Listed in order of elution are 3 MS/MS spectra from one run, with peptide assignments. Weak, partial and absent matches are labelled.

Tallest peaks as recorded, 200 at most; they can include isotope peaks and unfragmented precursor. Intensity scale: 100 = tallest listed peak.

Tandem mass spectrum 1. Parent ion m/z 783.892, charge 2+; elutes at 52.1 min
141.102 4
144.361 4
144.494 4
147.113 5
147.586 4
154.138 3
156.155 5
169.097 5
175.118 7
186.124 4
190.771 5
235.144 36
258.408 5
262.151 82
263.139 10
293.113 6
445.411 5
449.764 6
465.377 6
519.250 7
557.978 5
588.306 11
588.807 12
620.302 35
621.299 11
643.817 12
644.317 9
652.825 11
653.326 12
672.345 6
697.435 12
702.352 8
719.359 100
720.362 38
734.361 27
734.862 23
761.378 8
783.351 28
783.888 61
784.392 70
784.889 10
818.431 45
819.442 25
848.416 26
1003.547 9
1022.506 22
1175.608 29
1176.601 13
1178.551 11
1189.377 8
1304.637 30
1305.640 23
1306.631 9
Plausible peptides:
#1 VYEGDK[+57.0215]VVTAADSR (75%)
Fragment ions: 175.12 (y1), 262.15 (y2), 519.25 (y5), 620.30 (y6), 719.36 (y7), 818.43 (y8), 1003.55 (y9), 1175.61 (y11), 588.31 (y11++), 1304.64 (y12), 652.83 (y12++), 734.36 (y13++), 263.14 (b2), 848.42 (b7), 653.33 (b12++), 702.35 (y7-NH3), 643.82 (y12-H2O++), 235.14 (a2), 783.89 (precursor++), 293.11 (YE internal), 588.81 (y11++ isotope), 644.32 (y12-H2O++ isotope), 720.36 (y7 isotope), 734.86 (y13++ isotope), 784.39 (precursor++ isotope), 784.89 (precursor++ 2nd isotope), 1176.60 (y11 isotope), 1305.64 (y12 isotope)

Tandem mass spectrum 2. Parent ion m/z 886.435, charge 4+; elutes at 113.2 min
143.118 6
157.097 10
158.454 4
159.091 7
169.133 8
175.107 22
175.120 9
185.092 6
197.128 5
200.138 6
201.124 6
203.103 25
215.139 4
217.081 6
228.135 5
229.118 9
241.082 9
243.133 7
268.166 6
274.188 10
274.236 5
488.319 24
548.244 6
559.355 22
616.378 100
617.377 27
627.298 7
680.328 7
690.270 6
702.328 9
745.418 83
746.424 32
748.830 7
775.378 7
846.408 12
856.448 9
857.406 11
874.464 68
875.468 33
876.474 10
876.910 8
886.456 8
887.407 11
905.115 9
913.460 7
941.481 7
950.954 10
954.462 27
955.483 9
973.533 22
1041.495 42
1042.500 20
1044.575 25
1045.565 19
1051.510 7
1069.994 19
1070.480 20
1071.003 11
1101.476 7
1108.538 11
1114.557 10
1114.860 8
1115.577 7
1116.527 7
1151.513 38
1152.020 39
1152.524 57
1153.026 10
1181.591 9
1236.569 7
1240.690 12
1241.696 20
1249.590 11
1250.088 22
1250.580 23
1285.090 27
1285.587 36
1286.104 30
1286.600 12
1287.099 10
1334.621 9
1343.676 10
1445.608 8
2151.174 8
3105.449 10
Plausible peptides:
#1 TTTDTTVHPLNELSMGTSHDYPVAVEEGATIVR isolated at M+1 (99%)
Modified residues: none; Calculated monoisotopic mass: 3540.7042 Da; Intensity explained: 75%; Backbone bonds with an ion: 16 of 32; Protein: Pyridoxal phosphate homeostasis protein (Bd0466, Q6MQK0)
Fragment ions: 175.12 (y1), 274.19 (y2), 488.32 (y4), 559.36 (y5), 616.38 (y6), 745.42 (y7), 874.46 (y8), 973.53 (y9), 1044.58 (y10), 1240.69 (y12), 941.48 (y26+++), 203.10 (b2), 857.41 (b8), 954.46 (b9), 1181.59 (b11), 1069.99 (b20++), 1151.51 (b21++), 1249.59 (b23++), 1285.09 (b24++), 1334.62 (b25++), 856.45 (y8-H2O), 913.46 (y17-H2O++), 1051.51 (y20-NH3++), 1286.10 (y24-NH3++), 185.09 (b2-H2O), 702.33 (b7-H2O), 175.11 (a2), 169.13 (PV-CO internal), 197.13 (PV internal), 200.14 (LN-CO internal), 201.12 (TV internal), 215.14 (TI internal), 217.08 (TD internal), 228.14 (LN internal), 229.12 (VE internal), 243.13 (EL internal), 268.17 (PVA internal), 617.38 (y6 isotope), 746.42 (y7 isotope), 875.47 (y8 isotope), 876.47 (y8 2nd isotope), 1152.02 (b21++ isotope), 1152.52 (b21++ 2nd isotope), 1153.03 (b21++ 3rd isotope), 1241.70 (y12 isotope), 1250.09 (b23++ isotope), 1250.58 (b23++ 2nd isotope), 1285.59 (b24++ isotope), 1286.60 (y24-NH3++ isotope), 1287.10 (y24-NH3++ 2nd isotope)

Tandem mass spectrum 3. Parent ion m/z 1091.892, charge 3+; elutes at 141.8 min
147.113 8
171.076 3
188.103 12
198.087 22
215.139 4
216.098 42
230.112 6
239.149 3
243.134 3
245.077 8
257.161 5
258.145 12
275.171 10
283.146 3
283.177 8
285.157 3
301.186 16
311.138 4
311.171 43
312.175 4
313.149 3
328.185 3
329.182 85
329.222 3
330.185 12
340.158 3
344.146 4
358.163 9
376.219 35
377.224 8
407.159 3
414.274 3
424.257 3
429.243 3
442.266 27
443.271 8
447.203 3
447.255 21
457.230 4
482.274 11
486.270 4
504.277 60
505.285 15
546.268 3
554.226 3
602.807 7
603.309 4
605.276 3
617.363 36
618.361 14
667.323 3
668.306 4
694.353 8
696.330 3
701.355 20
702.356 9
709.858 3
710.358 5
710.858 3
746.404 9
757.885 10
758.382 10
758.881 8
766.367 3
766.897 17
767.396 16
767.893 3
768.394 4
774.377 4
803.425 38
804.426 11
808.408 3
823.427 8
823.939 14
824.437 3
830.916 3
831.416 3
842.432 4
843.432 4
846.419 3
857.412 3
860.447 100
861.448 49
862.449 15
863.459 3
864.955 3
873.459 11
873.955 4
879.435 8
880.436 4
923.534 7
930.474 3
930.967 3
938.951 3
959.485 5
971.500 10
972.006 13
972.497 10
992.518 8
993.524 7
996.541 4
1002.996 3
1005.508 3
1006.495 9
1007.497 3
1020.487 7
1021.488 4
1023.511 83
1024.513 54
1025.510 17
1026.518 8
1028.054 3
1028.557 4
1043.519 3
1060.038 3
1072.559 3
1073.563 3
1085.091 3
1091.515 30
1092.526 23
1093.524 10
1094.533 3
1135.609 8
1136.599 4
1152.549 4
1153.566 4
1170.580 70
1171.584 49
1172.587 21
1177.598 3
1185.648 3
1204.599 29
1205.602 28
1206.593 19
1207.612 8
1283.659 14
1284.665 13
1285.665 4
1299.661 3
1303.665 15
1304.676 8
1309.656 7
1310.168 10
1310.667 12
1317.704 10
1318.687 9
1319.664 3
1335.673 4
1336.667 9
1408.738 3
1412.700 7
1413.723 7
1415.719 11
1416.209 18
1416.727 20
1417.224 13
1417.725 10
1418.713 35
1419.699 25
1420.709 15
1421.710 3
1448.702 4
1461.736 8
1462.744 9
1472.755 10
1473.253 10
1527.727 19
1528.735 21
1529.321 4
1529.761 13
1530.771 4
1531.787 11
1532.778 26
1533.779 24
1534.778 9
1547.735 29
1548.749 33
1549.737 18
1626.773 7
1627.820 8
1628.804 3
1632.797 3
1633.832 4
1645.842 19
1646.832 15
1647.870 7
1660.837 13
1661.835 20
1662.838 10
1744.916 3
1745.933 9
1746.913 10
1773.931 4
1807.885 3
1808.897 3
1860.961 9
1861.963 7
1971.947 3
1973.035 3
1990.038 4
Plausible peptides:
#1 NTILPDIRPDYYALVDELFYGGEIGATQK isolated at M+2 (99%)
Modified residues: none; Calculated monoisotopic mass: 3270.6449 Da; Intensity explained: 62%; Backbone bonds with an ion: 23 of 28; Protein: 6-hydroxymethylpterin diphosphokinase MptE-like domain-containing protein (Bd1677, Q6MMF6)
Fragment ions: 147.11 (y1), 275.17 (y2), 376.22 (y3), 447.26 (y4), 504.28 (y5), 617.36 (y6), 746.40 (y7), 803.43 (y8), 860.45 (y9), 1023.51 (y10), 1170.58 (y11), 1283.66 (y12), 1412.70 (y13), 1527.73 (y14), 1309.66 (y23++), 216.10 (b2), 329.18 (b3), 442.27 (b4), 923.53 (b8), 1135.61 (b10), 1461.74 (b12), 1532.78 (b13), 766.90 (b13++), 1645.84 (b14), 823.43 (b14++), 1744.92 (b15), 930.47 (b16++), 257.16 (y2-H2O), 258.15 (y2-NH3), 429.24 (y4-H2O), 486.27 (y5-H2O), 842.43 (y9-H2O), 1005.51 (y10-H2O), 1006.50 (y10-NH3), 198.09 (b2-H2O), 311.17 (b3-H2O), 424.26 (b4-H2O), 757.89 (b13-H2O++), 1971.95 (b17-NH3), 188.10 (a2), 301.19 (a3), 414.27 (a4), 215.14 (TI internal), 230.11 (TQ internal), 243.13 (EL internal), 245.08 (DE internal), 283.15 (FY-CO internal), 311.14 (FY internal), 328.19 (LVD internal), 344.15 (VDE internal), 358.16 (DEL internal), 407.16 (YGGE internal), 457.23 (LVDE internal), 482.27 (PDIR internal), 694.35 (PDIRPD internal), 312.18 (b3-H2O isotope), 330.19 (b3 isotope), 377.22 (y3 isotope), 443.27 (b4 isotope), 505.29 (y5 isotope), 618.36 (y6 isotope), 758.38 (b13-H2O++ isotope), 758.88 (b13-H2O++ 2nd isotope), 767.40 (b13++ isotope), 767.89 (b13++ 2nd isotope), 768.39 (b13++ 3rd isotope), 804.43 (y8 isotope), 843.43 (y9-H2O isotope), 861.45 (y9 isotope), 862.45 (y9 2nd isotope), 863.46 (y9 3rd isotope), 1007.50 (y10-NH3 isotope), 1024.51 (y10 isotope), 1025.51 (y10 2nd isotope), 1026.52 (y10 3rd isotope), 1171.58 (y11 isotope), 1172.59 (y11 2nd isotope), 1284.67 (y12 isotope), 1285.67 (y12 2nd isotope), 1310.17 (y23++ isotope), 1310.67 (y23++ 2nd isotope), 1462.74 (b12 isotope), 1528.74 (y14 isotope), 1533.78 (b13 isotope), 1534.78 (b13 2nd isotope), 1646.83 (b14 isotope), 1745.93 (b15 isotope)

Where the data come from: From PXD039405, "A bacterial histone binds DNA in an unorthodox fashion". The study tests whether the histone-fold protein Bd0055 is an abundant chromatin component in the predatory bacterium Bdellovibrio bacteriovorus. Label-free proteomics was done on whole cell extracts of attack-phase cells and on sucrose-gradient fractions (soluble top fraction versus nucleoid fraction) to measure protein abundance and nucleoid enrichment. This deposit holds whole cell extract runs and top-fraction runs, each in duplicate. Conditions of this sample: organism: Bdellovibrio bacteriovorus; material: cells; extract: whole cell extract; method: Q Exactive, HCD, 120 min gradient. The protease here was trypsin. For these spectra the fragmentation method was HCD.